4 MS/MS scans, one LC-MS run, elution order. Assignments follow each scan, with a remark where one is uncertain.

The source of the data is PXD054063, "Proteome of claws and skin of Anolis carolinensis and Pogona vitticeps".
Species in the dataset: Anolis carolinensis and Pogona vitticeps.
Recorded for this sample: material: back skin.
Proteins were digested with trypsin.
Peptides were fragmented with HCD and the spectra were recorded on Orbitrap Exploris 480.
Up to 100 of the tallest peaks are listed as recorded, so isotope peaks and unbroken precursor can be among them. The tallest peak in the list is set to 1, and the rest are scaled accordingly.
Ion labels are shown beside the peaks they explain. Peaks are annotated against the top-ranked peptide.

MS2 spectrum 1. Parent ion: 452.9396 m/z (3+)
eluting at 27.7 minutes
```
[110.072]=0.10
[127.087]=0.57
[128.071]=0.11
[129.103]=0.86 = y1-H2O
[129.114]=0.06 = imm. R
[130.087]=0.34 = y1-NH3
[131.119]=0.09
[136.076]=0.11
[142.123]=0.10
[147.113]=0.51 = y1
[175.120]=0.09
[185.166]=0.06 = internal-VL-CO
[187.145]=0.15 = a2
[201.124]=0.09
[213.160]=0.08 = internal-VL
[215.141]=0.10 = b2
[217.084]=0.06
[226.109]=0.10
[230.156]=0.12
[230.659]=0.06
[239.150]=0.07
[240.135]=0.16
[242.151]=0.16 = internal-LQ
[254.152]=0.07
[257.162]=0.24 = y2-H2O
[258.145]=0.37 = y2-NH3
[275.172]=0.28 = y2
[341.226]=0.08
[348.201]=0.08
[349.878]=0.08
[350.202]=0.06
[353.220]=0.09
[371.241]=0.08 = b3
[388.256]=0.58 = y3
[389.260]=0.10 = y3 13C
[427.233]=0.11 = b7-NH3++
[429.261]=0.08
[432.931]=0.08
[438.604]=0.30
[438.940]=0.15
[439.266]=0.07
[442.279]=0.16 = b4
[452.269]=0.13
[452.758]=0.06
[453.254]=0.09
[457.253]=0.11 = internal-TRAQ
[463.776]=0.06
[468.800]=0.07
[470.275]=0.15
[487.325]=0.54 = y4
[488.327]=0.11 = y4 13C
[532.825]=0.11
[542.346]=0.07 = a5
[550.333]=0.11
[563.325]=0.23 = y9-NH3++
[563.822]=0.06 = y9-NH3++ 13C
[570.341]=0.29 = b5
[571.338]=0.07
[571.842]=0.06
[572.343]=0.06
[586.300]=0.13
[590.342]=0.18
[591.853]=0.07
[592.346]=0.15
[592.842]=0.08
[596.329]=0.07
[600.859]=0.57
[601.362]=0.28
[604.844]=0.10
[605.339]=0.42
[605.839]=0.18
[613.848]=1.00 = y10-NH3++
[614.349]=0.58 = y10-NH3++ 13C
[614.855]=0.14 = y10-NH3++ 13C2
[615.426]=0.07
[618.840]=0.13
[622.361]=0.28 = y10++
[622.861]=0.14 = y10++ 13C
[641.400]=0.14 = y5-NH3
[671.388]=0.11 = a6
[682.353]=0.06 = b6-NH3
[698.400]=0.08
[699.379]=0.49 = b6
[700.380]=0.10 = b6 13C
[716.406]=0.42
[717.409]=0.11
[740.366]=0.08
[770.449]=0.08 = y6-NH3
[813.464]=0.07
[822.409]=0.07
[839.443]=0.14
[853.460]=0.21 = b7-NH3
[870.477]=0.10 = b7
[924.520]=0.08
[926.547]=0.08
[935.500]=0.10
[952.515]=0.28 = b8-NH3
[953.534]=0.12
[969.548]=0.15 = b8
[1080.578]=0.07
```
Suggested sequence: LTRAQEK(+43.01)VLQK
Match probability: 0.90
Mods: carbamylation on K7
Calculated mass: 1355.7885 Da
Measured neutral mass: 1355.797 Da
Residues the ladder does not order: none

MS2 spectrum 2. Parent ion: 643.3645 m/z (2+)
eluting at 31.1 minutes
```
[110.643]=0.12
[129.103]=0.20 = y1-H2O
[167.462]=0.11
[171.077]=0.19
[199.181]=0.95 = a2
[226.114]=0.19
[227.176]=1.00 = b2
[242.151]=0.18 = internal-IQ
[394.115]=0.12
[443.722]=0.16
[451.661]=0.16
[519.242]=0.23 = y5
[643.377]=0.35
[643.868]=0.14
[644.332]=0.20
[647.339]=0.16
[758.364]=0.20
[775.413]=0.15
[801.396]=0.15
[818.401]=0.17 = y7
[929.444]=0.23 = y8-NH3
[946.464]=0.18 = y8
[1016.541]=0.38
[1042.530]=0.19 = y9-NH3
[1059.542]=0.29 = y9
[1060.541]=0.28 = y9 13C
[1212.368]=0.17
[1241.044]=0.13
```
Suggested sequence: IIIQQK(+43.01)GDEAK
Match probability: 0.35
Competing matches: none of these, 0.65
Measured neutral mass: 1284.714 Da

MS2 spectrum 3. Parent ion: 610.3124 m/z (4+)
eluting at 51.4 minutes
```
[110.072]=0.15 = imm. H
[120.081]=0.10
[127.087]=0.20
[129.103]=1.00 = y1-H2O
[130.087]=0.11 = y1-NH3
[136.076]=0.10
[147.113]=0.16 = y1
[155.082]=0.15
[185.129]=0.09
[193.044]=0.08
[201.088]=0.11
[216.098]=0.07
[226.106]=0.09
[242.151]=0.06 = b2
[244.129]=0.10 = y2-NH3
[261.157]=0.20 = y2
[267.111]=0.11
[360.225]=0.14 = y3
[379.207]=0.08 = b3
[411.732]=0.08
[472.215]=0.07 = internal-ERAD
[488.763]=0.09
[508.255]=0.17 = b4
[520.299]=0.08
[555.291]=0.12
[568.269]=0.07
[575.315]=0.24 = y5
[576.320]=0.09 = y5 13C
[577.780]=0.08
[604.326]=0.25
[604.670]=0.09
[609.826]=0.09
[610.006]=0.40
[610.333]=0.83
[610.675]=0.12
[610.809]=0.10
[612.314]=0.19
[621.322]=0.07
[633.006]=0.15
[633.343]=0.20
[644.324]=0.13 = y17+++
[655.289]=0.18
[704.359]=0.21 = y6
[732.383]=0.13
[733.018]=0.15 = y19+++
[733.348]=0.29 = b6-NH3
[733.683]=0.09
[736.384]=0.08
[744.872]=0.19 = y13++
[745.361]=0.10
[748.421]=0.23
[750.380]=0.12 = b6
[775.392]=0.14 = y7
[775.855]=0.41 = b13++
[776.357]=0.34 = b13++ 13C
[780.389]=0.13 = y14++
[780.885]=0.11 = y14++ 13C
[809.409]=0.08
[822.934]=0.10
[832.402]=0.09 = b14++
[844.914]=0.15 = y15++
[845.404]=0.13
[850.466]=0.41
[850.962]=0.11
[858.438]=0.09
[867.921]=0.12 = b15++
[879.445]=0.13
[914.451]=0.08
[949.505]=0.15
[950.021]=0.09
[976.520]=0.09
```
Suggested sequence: IQHELEQ(+0.98)AEERADIAESQVNK
Match probability: 0.85
Competing matches: none of these, 0.15
Mods: deamidation on Q7
Calculated mass: 2437.1721 Da
Measured neutral mass: 2437.220 Da
Residues the ladder does not order: I1-Q2, L5-E6, E9-D13, S17-Q18

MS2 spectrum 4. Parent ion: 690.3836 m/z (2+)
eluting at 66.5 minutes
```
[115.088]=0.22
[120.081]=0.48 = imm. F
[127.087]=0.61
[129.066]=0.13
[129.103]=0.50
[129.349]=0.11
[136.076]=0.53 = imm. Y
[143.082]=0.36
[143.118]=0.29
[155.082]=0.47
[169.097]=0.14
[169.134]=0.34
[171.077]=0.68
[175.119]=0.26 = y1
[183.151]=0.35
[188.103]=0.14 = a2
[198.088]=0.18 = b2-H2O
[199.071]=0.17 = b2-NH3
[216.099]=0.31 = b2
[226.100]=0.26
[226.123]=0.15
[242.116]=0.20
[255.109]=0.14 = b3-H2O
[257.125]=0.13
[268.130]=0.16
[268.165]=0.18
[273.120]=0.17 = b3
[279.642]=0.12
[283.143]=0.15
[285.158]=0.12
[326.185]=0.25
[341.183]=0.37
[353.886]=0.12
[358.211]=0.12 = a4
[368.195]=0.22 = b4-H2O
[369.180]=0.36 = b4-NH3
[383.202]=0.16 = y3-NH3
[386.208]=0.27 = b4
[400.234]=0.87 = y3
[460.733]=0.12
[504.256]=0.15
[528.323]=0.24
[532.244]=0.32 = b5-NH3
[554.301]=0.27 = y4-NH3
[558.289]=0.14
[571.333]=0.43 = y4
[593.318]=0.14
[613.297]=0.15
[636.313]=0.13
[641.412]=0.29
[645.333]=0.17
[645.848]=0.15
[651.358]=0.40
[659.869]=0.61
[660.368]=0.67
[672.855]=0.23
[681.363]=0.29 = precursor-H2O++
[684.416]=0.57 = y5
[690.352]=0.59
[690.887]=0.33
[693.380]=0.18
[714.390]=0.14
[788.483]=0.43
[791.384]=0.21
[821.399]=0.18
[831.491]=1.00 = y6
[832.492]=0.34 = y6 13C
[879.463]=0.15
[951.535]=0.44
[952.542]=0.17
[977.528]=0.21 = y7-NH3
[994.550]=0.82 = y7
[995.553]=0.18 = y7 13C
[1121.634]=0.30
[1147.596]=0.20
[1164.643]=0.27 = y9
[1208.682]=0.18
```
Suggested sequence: QSGLYFIK(+43.01)PQR
Match probability: 0.90
Mods: carbamylation on K8
Calculated mass: 1378.7357 Da
Measured neutral mass: 1378.753 Da
Residues the ladder does not order: Q1-S2, P9-Q10